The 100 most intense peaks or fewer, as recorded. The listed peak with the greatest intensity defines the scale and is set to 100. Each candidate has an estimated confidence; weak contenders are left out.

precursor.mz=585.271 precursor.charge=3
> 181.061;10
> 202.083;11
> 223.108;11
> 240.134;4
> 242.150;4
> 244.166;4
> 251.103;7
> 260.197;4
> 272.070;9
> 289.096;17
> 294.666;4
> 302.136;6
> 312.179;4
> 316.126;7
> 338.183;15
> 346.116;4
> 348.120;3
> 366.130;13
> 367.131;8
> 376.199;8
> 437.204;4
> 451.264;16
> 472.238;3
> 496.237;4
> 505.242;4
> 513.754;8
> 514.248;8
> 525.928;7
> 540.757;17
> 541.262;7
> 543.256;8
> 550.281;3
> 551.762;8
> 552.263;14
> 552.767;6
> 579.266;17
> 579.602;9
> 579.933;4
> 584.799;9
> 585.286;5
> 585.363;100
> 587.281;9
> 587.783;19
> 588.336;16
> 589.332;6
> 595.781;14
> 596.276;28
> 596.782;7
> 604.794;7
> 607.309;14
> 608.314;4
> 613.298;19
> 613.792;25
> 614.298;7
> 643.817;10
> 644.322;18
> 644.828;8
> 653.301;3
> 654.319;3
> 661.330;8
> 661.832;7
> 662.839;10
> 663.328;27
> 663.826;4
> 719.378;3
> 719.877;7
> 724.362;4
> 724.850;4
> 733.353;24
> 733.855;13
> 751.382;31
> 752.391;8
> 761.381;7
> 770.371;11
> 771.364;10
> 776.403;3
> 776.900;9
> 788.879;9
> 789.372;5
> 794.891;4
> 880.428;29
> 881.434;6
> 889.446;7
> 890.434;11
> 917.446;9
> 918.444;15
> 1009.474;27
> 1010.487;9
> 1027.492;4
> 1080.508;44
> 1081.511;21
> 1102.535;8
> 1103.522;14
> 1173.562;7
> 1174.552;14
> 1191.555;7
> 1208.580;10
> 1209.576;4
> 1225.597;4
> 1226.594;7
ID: C[Carbamidomethyl]QGSLQAEEYHLYR, almost certain, 99%
Modified residues: carbamidomethylation on C1 | Chemical formula: C75H112N22O25S | Calculated monoisotopic mass: 1752.7890 Da | Explained intensity: 43% | Taxon: Homo sapiens
What each peak is:
242.150,internal LQ
272.070,b2-NH3
289.096,b2
294.666,y4^2
338.183,y2
346.116,b3
376.199,y5^2
451.264,y3
496.237,y7-H2O^2
505.242,y7^2
540.757,y8^2
541.262,y8^2 13C
543.256,internal EYHL
579.266,p-H2O^3
579.602,p-H2O^3 13C
579.933,p-H2O^3 13C2
595.781,y9-H2O^2
596.276,y9-NH3^2
596.782,y9-NH3^2 13C
604.794,y9^2
661.330,y10^2
661.832,y10^2 13C
724.362,y12-H2O^2
724.850,y12-NH3^2
733.353,y12^2
733.855,y12^2 13C
751.382,y5
752.391,y5 13C
788.879,y13-NH3^2
880.428,y6
881.434,y6 13C
1009.474,y7
1010.487,y7 13C
1080.508,y8
1081.511,y8 13C
1191.555,y9-NH3
1208.580,y9
1209.576,y9 13C

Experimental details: Taxon: Homo sapiens. Conditions of this sample: material: exosomes (extracellular vesicles) from AML blasts; clinical group: acute myeloid leukemia; method: LC-MS/MS, Q Exactive. Protein cleavage by trypsin. Frag. method: HCD.